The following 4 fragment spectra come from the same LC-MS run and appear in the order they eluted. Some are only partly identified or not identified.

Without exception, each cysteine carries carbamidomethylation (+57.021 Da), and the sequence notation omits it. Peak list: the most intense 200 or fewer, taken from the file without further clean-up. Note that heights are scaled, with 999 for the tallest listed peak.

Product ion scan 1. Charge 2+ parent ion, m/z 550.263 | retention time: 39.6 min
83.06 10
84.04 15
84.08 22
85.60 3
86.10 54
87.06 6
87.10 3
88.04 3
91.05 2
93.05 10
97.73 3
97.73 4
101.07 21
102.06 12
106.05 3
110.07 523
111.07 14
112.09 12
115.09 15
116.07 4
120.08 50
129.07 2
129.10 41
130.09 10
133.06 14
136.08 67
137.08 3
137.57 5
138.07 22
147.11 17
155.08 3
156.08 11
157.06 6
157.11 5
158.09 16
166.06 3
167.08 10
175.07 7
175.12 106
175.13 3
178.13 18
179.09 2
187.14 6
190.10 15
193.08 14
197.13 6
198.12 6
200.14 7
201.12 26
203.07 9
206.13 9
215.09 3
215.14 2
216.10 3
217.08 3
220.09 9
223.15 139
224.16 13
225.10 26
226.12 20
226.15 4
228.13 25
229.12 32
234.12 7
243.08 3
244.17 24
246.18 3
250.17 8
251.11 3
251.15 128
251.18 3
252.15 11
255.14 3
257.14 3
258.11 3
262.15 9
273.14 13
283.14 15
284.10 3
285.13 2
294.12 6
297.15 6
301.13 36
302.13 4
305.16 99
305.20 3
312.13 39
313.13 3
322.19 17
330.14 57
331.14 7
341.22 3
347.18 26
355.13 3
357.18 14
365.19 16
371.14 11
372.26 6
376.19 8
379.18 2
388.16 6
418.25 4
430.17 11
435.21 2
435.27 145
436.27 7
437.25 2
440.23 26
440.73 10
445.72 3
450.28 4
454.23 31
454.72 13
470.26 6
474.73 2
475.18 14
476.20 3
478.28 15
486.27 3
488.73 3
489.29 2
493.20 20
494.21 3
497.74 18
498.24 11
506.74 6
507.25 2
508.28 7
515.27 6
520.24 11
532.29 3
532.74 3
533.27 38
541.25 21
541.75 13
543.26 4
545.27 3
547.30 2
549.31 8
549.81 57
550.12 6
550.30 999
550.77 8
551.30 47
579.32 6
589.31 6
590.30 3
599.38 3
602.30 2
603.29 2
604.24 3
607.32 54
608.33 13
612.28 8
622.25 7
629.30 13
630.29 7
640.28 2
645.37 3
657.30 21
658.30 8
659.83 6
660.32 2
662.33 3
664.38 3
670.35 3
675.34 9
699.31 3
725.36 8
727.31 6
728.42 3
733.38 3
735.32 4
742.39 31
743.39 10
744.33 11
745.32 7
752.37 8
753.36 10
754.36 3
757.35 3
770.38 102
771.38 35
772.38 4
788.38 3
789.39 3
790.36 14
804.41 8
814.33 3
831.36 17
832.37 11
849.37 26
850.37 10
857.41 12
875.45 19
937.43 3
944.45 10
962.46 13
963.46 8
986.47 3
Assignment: HLNLEYHSS (confidence 99%)
Chemical formula: C48H70N14O16 | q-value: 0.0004
Peak assignments:
H immonium 110.07
a2 223.15
b2 251.15
b6 770.38
Y immonium 136.08
y3 330.14
L/I immonium 86.10
b5 607.32
y3-H2O 312.13
YH internal 301.13
b6 isotope 771.38
b7++ 454.23
a6 742.39
HS internal 225.10
y7 849.37
b3-H2O 347.18
LN internal 228.13
p-H2O++ 541.25
y4 493.20
b8++ 497.74
y7-H2O 831.36
b3 365.19
E-H2O immonium 84.04
b4 478.28
H immonium isotope 111.07
y2 193.08
NLE internal 357.18
b5 isotope 608.33
b7++ isotope 454.72
a2 isotope 224.16
y8 962.46
YH-CO internal 273.14
p-H2O++ isotope 541.75
E immonium 102.06
b2 isotope 252.15
b8++ isotope 498.24
EYH internal 430.17
NLEY internal 520.24
y7-H2O isotope 832.37
b6-NH3 753.36
y8-H2O 944.45
a6 isotope 743.39
y7 isotope 850.37
y8 isotope 963.46
b6-H2O 752.37
y2-H2O 175.07
y5 622.25
y3 isotope 331.14
LN-CO internal 200.14
N immonium 87.06
b5-H2O 589.31
YHS internal 388.16
LNLE internal 470.26
a5 579.32
a4 450.28
LEYH internal 543.26
y6 735.32
YH internal isotope 302.13
y1 106.05
Y immonium isotope 137.08
b6-NH3 isotope 754.36
LNL internal 341.22
y1-H2O 88.04
y3-H2O isotope 313.13
b8-H2O++ 488.73
y5-H2O 604.24
L/I immonium isotope 87.10

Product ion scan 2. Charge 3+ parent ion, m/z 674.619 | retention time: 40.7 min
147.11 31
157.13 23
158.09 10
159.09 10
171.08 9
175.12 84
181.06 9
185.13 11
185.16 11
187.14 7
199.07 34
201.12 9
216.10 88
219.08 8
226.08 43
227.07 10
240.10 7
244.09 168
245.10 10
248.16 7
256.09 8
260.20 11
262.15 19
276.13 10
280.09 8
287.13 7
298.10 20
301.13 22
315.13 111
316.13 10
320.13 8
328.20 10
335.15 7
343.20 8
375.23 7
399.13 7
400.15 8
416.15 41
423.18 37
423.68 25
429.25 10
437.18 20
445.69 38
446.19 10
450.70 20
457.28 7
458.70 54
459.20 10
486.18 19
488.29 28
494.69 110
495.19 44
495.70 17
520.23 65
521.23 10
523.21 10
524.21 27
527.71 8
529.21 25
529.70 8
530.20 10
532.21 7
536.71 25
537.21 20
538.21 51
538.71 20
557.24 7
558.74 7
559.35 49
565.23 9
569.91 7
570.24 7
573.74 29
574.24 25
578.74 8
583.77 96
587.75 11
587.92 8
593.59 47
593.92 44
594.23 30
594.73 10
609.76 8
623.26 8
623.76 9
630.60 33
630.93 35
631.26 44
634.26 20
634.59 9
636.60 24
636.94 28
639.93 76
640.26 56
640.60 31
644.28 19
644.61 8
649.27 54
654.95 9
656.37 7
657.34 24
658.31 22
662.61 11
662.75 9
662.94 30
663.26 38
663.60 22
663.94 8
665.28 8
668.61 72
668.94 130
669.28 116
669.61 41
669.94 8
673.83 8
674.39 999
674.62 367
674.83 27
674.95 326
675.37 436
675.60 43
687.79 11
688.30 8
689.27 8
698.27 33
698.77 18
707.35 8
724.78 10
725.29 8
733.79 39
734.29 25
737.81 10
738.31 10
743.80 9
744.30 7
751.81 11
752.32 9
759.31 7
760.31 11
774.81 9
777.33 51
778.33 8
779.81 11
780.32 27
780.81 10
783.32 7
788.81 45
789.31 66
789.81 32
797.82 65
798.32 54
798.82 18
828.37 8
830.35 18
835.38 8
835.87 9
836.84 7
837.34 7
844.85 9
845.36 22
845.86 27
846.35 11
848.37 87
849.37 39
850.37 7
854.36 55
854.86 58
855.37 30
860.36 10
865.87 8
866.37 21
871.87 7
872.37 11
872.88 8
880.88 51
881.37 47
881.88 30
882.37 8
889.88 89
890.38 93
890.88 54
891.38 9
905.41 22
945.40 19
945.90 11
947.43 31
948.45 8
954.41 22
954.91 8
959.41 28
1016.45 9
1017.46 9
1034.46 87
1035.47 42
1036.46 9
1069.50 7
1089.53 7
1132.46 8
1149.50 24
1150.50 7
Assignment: unidentified

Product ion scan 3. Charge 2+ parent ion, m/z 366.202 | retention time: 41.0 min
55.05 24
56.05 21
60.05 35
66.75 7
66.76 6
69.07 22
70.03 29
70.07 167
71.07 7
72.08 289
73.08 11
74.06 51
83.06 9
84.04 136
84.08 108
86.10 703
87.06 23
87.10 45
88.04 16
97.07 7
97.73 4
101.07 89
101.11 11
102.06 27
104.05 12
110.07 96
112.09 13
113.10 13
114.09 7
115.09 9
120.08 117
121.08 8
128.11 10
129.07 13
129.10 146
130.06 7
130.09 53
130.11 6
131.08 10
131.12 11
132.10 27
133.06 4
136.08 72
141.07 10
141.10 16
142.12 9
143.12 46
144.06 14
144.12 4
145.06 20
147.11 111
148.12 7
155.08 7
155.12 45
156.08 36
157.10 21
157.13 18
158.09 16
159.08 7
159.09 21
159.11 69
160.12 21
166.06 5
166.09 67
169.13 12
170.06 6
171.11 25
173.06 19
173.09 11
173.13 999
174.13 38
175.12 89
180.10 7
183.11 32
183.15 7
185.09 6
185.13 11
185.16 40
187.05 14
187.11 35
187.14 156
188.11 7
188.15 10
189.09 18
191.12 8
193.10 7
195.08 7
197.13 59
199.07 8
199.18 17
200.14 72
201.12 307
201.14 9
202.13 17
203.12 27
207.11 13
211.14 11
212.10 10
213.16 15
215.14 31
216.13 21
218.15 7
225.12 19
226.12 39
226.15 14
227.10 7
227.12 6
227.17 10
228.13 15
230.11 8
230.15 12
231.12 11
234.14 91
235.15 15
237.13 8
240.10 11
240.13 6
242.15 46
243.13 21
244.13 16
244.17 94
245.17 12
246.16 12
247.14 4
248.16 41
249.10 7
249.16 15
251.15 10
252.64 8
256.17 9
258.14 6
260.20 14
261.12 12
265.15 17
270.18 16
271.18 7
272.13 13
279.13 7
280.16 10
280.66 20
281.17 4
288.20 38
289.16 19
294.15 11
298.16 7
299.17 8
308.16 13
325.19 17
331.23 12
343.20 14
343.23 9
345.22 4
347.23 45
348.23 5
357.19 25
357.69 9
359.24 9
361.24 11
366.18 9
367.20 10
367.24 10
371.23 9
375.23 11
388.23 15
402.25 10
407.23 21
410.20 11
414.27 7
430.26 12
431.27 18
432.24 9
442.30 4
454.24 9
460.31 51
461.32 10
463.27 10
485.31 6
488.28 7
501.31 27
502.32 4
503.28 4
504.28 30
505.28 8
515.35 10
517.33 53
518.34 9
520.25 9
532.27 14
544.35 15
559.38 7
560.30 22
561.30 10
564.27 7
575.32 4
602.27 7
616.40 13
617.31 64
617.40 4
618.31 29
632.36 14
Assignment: LGGAWAR at M+1 (confidence 50%); TTSPTPK (confidence 5%)
Peak assignments for the leading candidate:
L/I immonium 86.10
y1 175.12
a3 200.14
y6 617.31
a2 143.12
L/I immonium isotope 87.10
y4 isotope 504.28
y6 isotope 618.31
b2 171.11
p-NH3++ 357.19
W immonium 159.09
y1-NH3 158.09
b3 228.13
R-NH3 immonium 112.09
y2 246.16
p-NH3++ isotope 357.69
y3 432.24
y4 2nd isotope 505.28
b4 299.17
a4 271.18
a2 isotope 144.12
y4 503.28

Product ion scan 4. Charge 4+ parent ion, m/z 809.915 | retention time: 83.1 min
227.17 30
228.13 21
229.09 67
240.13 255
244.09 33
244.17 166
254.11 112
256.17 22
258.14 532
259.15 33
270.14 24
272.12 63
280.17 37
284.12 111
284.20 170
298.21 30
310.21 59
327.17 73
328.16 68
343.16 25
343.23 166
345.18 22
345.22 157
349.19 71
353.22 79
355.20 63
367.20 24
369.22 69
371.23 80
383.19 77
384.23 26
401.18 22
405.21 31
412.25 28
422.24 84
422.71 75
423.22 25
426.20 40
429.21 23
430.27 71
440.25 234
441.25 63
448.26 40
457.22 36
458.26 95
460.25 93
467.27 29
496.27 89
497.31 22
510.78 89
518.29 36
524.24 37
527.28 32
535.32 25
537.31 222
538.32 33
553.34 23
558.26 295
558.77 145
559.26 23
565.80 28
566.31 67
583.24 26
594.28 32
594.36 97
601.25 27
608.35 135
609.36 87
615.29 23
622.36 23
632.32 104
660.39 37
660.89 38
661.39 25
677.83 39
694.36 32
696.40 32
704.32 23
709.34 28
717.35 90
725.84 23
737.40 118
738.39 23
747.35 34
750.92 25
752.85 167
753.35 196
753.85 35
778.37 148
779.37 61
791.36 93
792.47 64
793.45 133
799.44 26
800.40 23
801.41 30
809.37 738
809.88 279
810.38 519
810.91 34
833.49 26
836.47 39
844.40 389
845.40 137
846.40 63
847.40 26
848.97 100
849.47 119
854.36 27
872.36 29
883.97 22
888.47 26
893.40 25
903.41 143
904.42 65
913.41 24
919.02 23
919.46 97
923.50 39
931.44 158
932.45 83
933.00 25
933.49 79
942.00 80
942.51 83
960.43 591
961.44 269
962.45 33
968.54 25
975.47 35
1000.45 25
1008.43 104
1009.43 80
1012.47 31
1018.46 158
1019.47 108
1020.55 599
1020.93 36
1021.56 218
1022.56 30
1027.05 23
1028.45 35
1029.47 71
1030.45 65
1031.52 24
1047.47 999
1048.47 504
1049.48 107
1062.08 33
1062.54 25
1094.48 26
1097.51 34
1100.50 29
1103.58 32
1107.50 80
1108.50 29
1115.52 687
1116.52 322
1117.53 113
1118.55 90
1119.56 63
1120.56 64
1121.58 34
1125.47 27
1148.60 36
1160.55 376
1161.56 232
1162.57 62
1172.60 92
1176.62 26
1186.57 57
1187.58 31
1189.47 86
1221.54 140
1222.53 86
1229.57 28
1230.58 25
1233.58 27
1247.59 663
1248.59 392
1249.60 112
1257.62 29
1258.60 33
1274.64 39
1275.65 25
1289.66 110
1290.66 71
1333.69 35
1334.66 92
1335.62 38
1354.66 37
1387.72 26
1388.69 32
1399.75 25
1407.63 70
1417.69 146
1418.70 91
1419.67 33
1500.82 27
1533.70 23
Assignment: ADPVLLNN(deam)HSNLKPAPTVPAAPSSPDATSEPK (confidence 35%); ADPVLLN(deam)NHSNLKPAPTVPAAPSSPDATSEPK (confidence 35%); ADPVLLNNHSN(deam)LKPAPTVPAAPSSPDATSEPK (confidence 15%)
Peak assignments for the leading candidate:
y11 1115.52
y8 844.40
y11 isotope 1116.52
y11++ 558.26
PAA internal 240.13
y2 244.17
y10 1018.46
y9 931.44
y11++ isotope 558.77
y8 isotope 845.40
y11 2nd isotope 1117.53
PSS-H2O internal 254.11
b3 284.12
b12 1289.66
y10 isotope 1019.47
y6 632.32
y4 460.25
b5 496.27
y9 isotope 932.45
b18++ 942.00
b18-NH3++ 933.49
b4 383.19
y8++ 422.71
AAPS internal 327.17
b12 isotope 1290.66
PSS internal 272.12
y3-H2O 355.20
y8 2nd isotope 846.40
PVL internal 310.21
y12 1186.57
y14++ 677.83
y14 1354.66
y9-H2O++ 457.22
b9 975.47
y7 747.35
y11-H2O 1097.51
y12 isotope 1187.58
y25++ 1257.62
PDATSE internal 601.25
y8 3rd isotope 847.40
b13-H2O 1399.75
b18-H2O++ 933.00
y10-H2O 1000.45
LNN(deam) internal 343.16
PAPT internal 367.20
y9-H2O 913.41
APT internal 270.14
y24+++ 800.40
y6-NH3 615.29
b17-NH3++ 883.97

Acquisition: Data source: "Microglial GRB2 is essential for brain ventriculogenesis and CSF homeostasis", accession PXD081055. Taxon: Mus musculus. The study asks how loss of the adaptor protein GRB2 in microglia affects brain development and cerebrospinal fluid homeostasis. Whole brains from control (Grb2 fl/fl) mice and hydrocephalic mice with microglia-specific Grb2 deletion (Cx3cr1-Cre Grb2 fl/fl) were compared by label-free proteomics. Sample details: material: whole brain; genotype: wild type (Grb2 fl/fl control). Proteins were subjected to digestion with trypsin. Instrument: Q Exactive Plus, HCD.